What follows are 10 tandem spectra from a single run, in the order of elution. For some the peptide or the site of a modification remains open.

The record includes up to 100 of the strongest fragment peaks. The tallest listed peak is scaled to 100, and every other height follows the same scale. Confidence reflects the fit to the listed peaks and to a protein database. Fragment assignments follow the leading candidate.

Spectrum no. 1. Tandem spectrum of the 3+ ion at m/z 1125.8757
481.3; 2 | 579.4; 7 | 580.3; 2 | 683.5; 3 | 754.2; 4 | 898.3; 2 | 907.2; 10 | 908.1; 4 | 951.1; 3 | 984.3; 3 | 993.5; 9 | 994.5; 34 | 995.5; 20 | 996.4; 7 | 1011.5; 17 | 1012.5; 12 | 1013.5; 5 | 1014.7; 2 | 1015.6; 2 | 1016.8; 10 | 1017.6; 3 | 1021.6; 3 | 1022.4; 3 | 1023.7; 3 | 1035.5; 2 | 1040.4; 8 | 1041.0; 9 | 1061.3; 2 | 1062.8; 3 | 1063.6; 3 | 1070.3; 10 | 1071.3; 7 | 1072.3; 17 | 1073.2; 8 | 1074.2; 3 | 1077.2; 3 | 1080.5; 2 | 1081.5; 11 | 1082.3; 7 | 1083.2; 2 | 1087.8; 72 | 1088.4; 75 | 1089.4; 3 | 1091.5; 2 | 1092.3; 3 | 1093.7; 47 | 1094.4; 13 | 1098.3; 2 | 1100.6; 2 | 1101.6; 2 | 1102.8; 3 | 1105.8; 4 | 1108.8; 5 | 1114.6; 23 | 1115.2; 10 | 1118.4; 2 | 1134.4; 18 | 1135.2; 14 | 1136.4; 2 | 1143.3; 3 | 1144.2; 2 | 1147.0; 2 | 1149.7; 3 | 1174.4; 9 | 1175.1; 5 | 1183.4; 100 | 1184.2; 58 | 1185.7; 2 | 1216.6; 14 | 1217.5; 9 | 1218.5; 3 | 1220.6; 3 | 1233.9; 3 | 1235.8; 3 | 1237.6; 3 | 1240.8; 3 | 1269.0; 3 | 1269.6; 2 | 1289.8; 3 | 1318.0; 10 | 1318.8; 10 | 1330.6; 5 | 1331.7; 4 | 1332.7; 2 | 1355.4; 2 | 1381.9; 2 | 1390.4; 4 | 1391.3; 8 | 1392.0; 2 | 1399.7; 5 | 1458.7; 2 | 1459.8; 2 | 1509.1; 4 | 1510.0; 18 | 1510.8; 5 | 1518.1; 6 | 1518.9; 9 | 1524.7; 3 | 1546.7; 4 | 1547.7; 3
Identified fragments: {"579.4": "y5", "1022.4": "y10", "1216.6": "y12", "1330.6": "y13", "1458.7": "y14", "907.2": "y18^2", "1070.3": "y21^2", "1183.4": "y23^2", "1318.0": "y26^2", "1381.9": "y27^2", "1016.8": "y30^3", "1040.4": "y31^3", "1011.5": "b10", "1237.6": "b12", "1023.7": "b20^2", "481.3": "y5-98", "1118.4": "y12-98", "1459.8": "y15-98", "993.5": "b10-18", "994.5": "b10-17", "1091.5": "b11-17", "1546.7": "b15-17", "1518.1": "b31-98^2", "1134.4": "y23-98^2 or y22^2", "1093.7": "prec-98^3", "580.3": "y5 M+1", "995.5": "b10-17 M+1", "1012.5": "b10 M+1", "1217.5": "y12 M+1", "1331.7": "y13 M+1", "1547.7": "b15-17 M+1"}
Match: QEAPSTKGPDPEPTQPGTVKNPPEAATAPAS[Phospho]PK
Posterior probability: 90%
Error: +0.6 ppm | Protein: Neural cell adhesion molecule 1 (Ncam1, P13595) | Taxon: Mus musculus | Precursor neutral mass: 3374.605 Da

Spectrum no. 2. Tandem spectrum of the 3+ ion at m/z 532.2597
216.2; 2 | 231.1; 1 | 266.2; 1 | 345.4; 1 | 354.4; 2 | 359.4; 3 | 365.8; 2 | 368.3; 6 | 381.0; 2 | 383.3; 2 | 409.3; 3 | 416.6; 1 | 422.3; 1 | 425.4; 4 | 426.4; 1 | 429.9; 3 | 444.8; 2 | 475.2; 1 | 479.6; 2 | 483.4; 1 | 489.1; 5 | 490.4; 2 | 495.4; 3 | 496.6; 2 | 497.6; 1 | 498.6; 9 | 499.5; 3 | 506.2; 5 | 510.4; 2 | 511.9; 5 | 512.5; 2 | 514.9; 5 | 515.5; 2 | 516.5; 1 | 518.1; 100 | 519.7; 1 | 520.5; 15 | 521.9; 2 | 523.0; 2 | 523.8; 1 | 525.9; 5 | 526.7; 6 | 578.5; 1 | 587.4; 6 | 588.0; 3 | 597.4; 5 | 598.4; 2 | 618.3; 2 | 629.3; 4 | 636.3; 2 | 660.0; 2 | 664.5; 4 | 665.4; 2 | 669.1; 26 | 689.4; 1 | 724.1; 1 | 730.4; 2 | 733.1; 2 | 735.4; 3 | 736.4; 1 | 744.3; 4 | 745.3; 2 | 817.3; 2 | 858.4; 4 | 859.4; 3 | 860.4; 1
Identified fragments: {"498.6": "y4", "629.3": "y5", "730.4": "y6", "817.3": "y7", "409.3": "y7^2", "495.4": "y9^2", "587.4": "y11^2", "669.1": "y12^2", "518.1": "b4-17", "499.5": "y4 M+1"}
Match: [Carbamyl]-SKYLATASTMDHAR
Posterior probability: 85%
Alternatives: another sequence or form (15%)
Error: +0.2 ppm | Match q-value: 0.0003 | Protein: Myelin basic protein (Mbp, P04370) | Taxon: Mus musculus | Precursor neutral mass: 1593.757 Da

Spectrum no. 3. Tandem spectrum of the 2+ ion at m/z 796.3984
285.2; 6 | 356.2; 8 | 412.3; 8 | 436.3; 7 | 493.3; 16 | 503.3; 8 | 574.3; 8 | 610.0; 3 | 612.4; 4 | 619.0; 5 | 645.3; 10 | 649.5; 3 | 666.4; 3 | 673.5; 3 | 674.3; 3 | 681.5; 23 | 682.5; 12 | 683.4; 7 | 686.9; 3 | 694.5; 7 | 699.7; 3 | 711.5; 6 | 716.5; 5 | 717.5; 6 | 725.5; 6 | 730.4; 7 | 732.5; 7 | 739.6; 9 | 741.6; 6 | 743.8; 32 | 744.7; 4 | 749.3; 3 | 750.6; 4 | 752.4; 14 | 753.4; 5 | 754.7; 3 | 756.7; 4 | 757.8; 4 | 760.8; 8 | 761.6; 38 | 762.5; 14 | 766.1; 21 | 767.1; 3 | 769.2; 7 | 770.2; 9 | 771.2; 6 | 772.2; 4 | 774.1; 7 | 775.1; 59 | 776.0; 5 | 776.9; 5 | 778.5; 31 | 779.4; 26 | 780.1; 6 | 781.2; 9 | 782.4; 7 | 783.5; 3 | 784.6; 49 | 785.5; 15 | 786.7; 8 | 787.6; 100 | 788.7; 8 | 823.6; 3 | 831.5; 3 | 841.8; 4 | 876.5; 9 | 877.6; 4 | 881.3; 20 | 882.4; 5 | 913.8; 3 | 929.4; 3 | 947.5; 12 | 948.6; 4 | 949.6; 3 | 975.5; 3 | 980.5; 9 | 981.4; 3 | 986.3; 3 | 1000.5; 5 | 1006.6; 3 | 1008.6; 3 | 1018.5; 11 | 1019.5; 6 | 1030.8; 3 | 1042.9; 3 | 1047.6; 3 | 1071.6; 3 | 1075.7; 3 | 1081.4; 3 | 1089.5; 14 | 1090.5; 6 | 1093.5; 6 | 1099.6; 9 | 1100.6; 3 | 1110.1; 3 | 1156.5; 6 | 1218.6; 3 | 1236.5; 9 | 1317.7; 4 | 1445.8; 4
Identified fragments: {"412.3": "y3", "674.3": "y5", "761.6": "y6", "876.5": "y7", "947.5": "y8", "1018.5": "y9", "1089.5": "y10", "1236.5": "y11", "739.6": "y14^2", "285.2": "b3", "356.2": "b4", "503.3": "b5", "574.3": "b6", "645.3": "b7", "716.5": "b8", "831.5": "b9", "1317.7": "b13", "1445.8": "b14", "929.4": "y8-18", "1000.5": "y9-18", "1071.6": "y10-18", "1218.6": "y11-18", "1047.6": "b11-18", "787.6": "prec-18^2", "762.5": "y6 M+1", "877.6": "y7 M+1", "948.6": "y8 M+1", "1019.5": "y9 M+1", "1090.5": "y10 M+1"}
Match: [Carbamyl]-AIGAFAAADSFDHKK
Posterior probability: 90%
Error: +2.0 ppm | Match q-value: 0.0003 | Protein: Parvalbumin alpha (Pvalb, P32848) | Taxon: Mus musculus | Precursor neutral mass: 1590.782 Da

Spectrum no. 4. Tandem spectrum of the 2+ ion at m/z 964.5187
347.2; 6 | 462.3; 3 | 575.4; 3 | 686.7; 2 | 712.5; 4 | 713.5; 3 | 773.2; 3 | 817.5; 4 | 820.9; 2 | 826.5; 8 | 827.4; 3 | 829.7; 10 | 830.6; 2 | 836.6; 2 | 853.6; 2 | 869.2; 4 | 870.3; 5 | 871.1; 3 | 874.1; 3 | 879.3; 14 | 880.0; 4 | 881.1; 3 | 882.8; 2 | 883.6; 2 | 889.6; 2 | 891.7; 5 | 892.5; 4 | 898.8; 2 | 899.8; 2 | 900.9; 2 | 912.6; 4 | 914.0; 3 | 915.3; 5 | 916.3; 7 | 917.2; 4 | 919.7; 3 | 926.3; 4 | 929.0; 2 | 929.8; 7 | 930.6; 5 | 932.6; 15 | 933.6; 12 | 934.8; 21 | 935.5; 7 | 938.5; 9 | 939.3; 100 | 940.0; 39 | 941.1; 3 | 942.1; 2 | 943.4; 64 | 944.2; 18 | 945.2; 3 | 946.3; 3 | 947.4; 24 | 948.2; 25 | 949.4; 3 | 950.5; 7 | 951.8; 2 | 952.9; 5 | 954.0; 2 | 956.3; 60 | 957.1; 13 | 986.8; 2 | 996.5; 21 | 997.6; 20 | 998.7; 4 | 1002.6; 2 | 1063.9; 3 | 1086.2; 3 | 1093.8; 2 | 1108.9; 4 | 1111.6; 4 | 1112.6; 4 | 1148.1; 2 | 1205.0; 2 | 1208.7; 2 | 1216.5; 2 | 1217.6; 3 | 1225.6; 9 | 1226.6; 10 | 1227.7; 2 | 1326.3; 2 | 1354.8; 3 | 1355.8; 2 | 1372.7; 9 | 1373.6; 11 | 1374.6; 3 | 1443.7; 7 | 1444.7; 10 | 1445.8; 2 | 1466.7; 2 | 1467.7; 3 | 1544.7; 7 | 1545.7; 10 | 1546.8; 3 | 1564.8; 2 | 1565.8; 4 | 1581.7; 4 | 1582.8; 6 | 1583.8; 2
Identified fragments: {"347.2": "y3", "462.3": "y4", "575.4": "y5", "712.5": "y6", "826.5": "y7", "939.3": "y8", "996.5": "y9", "1111.6": "y10", "1225.6": "y11", "1372.7": "y12", "1443.7": "y13", "1544.7": "y14", "829.7": "y15^2", "879.3": "y16^2", "817.5": "b7", "932.6": "b8", "1466.7": "b13", "1581.7": "b14", "1354.8": "y12-18", "1564.8": "b14-17", "827.4": "y7 M+1", "1467.7": "b13 M+1"}
Match: [Carbamyl]-KVITAFNDGLNHLDSLK
Posterior probability: 55%
Alternatives: K[Carbamyl]VITAFNDGLNHLDSLK (35%)
Precursor neutral mass: 1927.023 Da

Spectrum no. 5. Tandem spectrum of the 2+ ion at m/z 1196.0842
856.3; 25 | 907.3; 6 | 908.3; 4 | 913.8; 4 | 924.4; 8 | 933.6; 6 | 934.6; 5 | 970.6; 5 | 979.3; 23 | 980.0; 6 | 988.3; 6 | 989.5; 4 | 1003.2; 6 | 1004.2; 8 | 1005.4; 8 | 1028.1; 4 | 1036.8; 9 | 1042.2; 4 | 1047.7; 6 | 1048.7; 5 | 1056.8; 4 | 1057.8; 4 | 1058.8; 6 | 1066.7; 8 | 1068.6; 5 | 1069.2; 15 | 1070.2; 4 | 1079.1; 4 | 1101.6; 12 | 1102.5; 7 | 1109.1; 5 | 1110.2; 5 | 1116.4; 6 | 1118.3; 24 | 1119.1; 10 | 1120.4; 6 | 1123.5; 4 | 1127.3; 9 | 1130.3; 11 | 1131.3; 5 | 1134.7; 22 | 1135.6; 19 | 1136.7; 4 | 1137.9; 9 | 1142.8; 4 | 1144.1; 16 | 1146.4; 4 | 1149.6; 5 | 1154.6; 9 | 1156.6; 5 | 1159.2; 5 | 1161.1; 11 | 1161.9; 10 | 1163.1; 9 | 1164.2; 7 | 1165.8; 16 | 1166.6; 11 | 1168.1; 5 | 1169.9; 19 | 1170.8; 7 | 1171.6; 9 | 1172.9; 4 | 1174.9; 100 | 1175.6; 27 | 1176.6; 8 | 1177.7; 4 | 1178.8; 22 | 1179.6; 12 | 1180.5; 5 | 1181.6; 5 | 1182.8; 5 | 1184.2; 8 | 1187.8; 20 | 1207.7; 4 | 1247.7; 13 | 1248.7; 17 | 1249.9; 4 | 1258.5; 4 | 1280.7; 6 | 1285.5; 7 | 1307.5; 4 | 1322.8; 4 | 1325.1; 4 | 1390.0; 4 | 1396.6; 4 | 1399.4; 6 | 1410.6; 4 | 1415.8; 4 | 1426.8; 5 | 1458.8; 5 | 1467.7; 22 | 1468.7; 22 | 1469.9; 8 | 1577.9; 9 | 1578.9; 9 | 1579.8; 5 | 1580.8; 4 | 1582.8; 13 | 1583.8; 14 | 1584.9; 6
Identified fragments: {"933.6": "y8", "1047.7": "y9", "1134.7": "y10", "1247.7": "y11", "1467.7": "y13", "1582.8": "y14", "1036.8": "y18^2", "924.4": "b7", "907.3": "b7-17", "1127.3": "b9-17", "908.3": "b7-17 M+1", "1135.6": "y10 M+1", "1468.7": "y13 M+1", "1583.8": "y14 M+1"}
Match: [Carbamyl]-IYDMDKDGYISNGELFQVLK
Posterior probability: 85%
Alternatives: another sequence or form (15%)
Error: +3.1 ppm | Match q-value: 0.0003 | Protein: Calcineurin subunit B type 1 (Ppp3r1, Q63810) | Taxon: Mus musculus | Precursor neutral mass: 2390.154 Da

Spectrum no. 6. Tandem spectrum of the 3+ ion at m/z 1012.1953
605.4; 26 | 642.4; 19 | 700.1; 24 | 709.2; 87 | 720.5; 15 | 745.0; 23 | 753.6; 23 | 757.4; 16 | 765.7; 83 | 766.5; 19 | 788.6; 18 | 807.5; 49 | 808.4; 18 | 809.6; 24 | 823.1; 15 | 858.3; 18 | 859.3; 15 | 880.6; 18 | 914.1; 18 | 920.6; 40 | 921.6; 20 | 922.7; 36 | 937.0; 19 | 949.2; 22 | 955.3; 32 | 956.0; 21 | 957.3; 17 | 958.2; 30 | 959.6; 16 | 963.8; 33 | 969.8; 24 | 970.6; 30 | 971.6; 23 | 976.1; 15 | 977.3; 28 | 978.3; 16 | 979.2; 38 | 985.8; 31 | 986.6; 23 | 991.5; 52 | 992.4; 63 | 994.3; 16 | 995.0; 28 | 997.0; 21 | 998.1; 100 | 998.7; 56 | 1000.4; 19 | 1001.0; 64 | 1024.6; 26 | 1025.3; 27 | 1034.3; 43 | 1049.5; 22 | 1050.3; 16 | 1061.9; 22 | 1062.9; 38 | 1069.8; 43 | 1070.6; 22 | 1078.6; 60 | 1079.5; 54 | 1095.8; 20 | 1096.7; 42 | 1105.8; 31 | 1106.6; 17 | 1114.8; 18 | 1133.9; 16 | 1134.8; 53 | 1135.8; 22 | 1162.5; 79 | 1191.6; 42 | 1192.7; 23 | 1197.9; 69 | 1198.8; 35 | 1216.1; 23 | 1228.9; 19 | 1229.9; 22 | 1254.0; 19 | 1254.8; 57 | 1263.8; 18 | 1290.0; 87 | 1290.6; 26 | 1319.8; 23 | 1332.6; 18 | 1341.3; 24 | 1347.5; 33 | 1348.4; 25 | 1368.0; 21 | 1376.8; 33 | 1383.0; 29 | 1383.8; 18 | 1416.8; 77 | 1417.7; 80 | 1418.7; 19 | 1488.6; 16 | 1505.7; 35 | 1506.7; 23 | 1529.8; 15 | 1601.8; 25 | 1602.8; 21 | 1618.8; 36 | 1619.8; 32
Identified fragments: {"605.4": "y5", "720.5": "y6", "807.5": "y7", "920.6": "y8", "991.5": "y9", "1078.6": "y10", "1191.6": "y11", "1319.8": "y13", "1416.8": "y14", "1529.8": "y15", "765.7": "y15^2", "823.1": "y16^2", "880.6": "y17^2", "937.0": "y18^2", "1034.3": "y20^2", "1069.8": "y21^2", "1197.9": "y24^2", "1290.0": "y26^2", "1347.5": "y27^2", "1383.0": "y28^2", "955.3": "y29^3", "1505.7": "b15", "753.6": "b15^2", "1618.8": "b16", "922.7": "b19^2", "979.2": "b20^2", "1114.8": "b23^2", "963.8": "b29^3", "1162.5": "b12 or y23^2", "808.4": "y7 M+1", "921.6": "y8 M+1", "1192.7": "y11 M+1", "1417.7": "y14 M+1", "1506.7": "b15 M+1", "1619.8": "b16 M+1"}
Match: [Carbamyl]-KVADALANAAGHLDDLPGALSALSDLHAHK
Posterior probability: 65%
Alternatives: another sequence or form (35%)
Precursor neutral mass: 3033.564 Da

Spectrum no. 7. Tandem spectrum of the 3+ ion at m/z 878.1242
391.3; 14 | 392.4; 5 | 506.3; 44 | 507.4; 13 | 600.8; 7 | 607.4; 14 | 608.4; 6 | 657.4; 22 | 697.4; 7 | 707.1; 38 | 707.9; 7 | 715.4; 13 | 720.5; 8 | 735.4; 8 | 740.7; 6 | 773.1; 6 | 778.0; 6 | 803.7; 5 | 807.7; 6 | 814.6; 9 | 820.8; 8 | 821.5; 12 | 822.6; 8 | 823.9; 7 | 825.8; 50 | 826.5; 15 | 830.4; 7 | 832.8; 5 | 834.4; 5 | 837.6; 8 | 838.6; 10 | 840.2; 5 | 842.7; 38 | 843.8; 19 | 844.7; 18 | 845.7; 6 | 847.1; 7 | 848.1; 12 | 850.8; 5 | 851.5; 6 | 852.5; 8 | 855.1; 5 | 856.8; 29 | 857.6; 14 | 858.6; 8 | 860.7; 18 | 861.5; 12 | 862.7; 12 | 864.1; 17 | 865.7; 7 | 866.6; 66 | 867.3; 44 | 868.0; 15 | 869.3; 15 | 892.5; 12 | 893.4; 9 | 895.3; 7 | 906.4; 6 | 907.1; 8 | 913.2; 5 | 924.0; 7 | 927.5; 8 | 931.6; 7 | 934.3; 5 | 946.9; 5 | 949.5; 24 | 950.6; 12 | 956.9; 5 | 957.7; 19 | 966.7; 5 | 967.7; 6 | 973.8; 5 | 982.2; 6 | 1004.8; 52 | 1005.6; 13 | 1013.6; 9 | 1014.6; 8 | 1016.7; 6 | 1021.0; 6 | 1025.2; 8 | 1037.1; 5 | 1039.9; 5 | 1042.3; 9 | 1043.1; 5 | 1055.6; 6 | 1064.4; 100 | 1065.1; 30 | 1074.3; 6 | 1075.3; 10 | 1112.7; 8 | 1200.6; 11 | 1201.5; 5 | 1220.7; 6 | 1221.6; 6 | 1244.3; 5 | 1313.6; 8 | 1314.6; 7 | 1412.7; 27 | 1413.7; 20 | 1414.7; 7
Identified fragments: {"391.3": "y3", "506.3": "y4", "607.4": "y5", "720.5": "y6", "821.5": "y7", "892.5": "y8", "949.5": "y9", "1220.7": "y12", "830.4": "b7", "1200.6": "b10", "1313.6": "b11", "657.4": "b11^2", "1412.7": "b12", "707.1": "b12^2", "735.4": "b13^2", "842.7": "b15^2", "1013.6": "b19^2", "1064.4": "b20^2", "931.6": "y9-18", "1004.8": "b19-18^2", "1112.7": "b21-18^2", "392.4": "y3 M+1", "507.4": "y4 M+1", "608.4": "y5 M+1", "822.6": "y7 M+1", "950.6": "y9 M+1", "1201.5": "b10 M+1", "1221.6": "y12 M+1", "1314.6": "b11 M+1", "1413.7": "b12 M+1"}
Match: [Carbamyl]-C[Carbamidomethyl]IVVEEGKEILVGDVGATITDPFK
Posterior probability: 50%
Alternatives: C[Carbamidomethyl]IVVEEGK[Carbamyl]EILVGDVGATITDPFK (40%); another sequence or form (10%)
Protein: Destrin (Dstn, Q9R0P5) | Taxon: Mus musculus | Precursor neutral mass: 2631.351 Da

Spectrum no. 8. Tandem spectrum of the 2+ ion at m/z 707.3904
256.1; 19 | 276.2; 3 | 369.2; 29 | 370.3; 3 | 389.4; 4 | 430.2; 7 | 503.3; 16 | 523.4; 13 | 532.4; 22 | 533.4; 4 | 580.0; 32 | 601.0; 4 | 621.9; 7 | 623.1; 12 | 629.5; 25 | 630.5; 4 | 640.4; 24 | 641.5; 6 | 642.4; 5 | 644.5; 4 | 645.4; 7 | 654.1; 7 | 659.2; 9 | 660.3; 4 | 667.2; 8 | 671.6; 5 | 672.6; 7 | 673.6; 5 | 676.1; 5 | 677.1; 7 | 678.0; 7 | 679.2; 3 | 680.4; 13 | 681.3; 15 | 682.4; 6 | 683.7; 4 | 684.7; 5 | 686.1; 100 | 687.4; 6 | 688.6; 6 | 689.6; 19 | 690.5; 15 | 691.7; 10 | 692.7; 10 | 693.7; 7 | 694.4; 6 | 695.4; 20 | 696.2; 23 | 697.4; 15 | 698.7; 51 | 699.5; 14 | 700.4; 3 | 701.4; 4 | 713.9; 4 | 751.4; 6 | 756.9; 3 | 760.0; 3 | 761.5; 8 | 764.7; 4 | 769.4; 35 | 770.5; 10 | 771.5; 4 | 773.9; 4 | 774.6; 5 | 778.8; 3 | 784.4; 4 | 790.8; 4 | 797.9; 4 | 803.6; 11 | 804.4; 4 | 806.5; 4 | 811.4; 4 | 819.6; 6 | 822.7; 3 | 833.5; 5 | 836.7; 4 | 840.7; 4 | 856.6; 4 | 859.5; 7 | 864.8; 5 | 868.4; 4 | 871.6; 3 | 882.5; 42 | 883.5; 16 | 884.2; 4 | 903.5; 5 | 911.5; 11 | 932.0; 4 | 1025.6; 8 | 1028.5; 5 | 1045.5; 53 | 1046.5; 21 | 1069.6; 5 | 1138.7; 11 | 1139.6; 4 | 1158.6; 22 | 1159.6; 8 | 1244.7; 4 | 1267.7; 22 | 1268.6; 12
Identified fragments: {"276.2": "y2", "389.4": "y3", "503.3": "y4", "640.4": "y5", "769.4": "y6", "882.5": "y7", "1045.5": "y8", "523.4": "y8^2", "1158.6": "y9", "580.0": "y9^2", "629.5": "y10^2", "256.1": "b2", "369.2": "b3", "532.4": "b4", "645.4": "b5", "774.6": "b6", "911.5": "b7", "1025.6": "b8", "1138.7": "b9", "1267.7": "b10", "751.4": "y6-18", "1028.5": "y8-17", "698.7": "prec-18^2", "370.3": "b3 M+1", "533.4": "b4 M+1", "641.5": "y5 M+1", "770.5": "y6 M+1", "883.5": "y7 M+1", "1046.5": "y8 M+1", "1139.6": "b9 M+1", "1159.6": "y9 M+1", "1268.6": "b10 M+1"}
Match: [Carbamyl]-LVLYLEHNLEK
Posterior probability: 85%
Alternatives: another sequence or form (15%)
Error: -0.1 ppm | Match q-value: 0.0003 | Protein: Prosaposin (Psap, Q61207) | Taxon: Mus musculus | Precursor neutral mass: 1412.766 Da

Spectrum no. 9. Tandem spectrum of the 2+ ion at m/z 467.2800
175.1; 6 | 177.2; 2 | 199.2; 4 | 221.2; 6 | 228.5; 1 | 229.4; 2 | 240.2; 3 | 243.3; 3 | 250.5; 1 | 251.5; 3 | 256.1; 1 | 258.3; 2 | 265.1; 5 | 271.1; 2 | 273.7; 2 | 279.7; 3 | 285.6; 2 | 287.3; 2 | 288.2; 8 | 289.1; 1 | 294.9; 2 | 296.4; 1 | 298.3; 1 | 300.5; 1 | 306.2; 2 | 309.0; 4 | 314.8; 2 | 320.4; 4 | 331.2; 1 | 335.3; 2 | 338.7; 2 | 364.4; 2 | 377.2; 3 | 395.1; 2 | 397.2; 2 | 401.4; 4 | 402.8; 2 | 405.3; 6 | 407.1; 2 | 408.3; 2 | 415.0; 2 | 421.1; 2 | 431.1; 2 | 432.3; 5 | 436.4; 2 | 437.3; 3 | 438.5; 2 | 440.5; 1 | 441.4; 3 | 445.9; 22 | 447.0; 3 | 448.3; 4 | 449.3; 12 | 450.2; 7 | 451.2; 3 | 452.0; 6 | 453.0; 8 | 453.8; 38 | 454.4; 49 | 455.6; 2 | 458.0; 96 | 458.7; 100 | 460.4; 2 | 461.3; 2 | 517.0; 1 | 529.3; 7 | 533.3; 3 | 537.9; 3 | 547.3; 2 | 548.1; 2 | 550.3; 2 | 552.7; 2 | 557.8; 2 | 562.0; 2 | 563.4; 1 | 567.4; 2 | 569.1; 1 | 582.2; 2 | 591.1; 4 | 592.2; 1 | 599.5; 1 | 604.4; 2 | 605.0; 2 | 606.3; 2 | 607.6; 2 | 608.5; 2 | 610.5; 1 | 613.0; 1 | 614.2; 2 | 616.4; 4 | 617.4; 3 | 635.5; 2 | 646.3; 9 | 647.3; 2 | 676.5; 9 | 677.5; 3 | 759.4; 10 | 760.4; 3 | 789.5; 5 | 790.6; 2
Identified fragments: {"175.1": "y1", "288.2": "y2", "401.4": "y3", "529.3": "y4", "676.5": "y5", "789.5": "y6", "258.3": "b2", "405.3": "b3", "533.3": "b4", "646.3": "b5", "759.4": "b6", "240.2": "b2-18", "377.2": "a3", "458.7": "prec-18^2", "647.3": "b5 M+1", "677.5": "y5 M+1", "760.4": "b6 M+1", "790.6": "y6 M+1"}
Match: [Carbamyl]-TLFQLLR
Posterior probability: 90%
Error: +1.2 ppm | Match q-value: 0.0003 | Protein: NADH dehydrogenase [ubiquinone] 1 beta subcomplex subunit 1 (Ndufb1, P0DN34) | Taxon: Mus musculus | Precursor neutral mass: 932.545 Da

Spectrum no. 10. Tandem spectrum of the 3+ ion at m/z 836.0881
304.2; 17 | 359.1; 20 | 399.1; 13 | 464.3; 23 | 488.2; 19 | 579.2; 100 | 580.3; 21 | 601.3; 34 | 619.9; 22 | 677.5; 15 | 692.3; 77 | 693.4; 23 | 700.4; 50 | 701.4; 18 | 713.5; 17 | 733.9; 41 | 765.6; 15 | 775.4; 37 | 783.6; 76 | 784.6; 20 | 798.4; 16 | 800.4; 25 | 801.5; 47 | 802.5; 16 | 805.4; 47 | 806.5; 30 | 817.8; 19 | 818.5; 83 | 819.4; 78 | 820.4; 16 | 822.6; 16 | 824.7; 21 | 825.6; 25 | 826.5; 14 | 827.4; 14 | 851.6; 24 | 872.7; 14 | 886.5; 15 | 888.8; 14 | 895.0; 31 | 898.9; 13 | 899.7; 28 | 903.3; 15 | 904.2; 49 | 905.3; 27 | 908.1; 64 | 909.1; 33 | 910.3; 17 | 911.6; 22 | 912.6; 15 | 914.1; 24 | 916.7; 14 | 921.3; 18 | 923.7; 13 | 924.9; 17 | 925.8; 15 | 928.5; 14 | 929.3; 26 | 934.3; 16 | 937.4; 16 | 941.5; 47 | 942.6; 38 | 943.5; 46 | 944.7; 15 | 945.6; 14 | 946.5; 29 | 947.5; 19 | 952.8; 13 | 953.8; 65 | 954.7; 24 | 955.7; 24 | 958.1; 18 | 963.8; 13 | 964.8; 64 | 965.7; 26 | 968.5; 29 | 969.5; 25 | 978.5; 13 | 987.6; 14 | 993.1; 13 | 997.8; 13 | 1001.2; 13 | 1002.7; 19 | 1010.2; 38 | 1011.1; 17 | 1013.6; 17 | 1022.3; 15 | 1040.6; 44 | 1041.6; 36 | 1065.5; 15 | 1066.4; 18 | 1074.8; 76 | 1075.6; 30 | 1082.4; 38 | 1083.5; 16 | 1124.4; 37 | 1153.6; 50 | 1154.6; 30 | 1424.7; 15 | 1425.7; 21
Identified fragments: {"304.2": "y2", "464.3": "y3", "579.2": "y4", "692.3": "y5", "805.4": "y6", "968.5": "y7", "1082.4": "y8", "619.9": "y10^2", "677.5": "y11^2", "733.9": "y12^2", "783.6": "y13^2", "904.2": "y15^2", "953.8": "y16^2", "1010.2": "y17^2", "1074.8": "y18^2", "1124.4": "y19^2", "359.1": "b3", "488.2": "b4", "601.3": "b5", "700.4": "b6", "941.5": "b8", "1040.6": "b9", "1153.6": "b10", "1424.7": "b13", "851.6": "b15^2", "908.1": "b16^2", "964.8": "b17^2", "1022.3": "b18^2", "800.4": "a7", "580.3": "y4 M+1", "693.4": "y5 M+1", "701.4": "b6 M+1", "806.5": "y6 M+1", "1041.6": "b9 M+1", "1083.5": "y8 M+1", "1154.6": "b10 M+1"}
Match: [Carbamyl]-SEVELVQLVIDGVNYLIDC[Carbamidomethyl]ER
Posterior probability: 85%
Alternatives: another sequence or form (15%)
Error: +0.1 ppm | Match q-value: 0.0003 | Protein: Creatine kinase U-type, mitochondrial (Ckmt1, P30275) | Taxon: Mus musculus | Precursor neutral mass: 2505.242 Da

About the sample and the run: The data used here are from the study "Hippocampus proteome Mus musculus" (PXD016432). The origin of the sample is Mus musculus. Peptides were produced with trypsin as the protease. Mass spectrometer Orbitrap Fusion ETD, fragmentation CID. Fragments were measured at unit resolution, so match them within 0.5 m/z.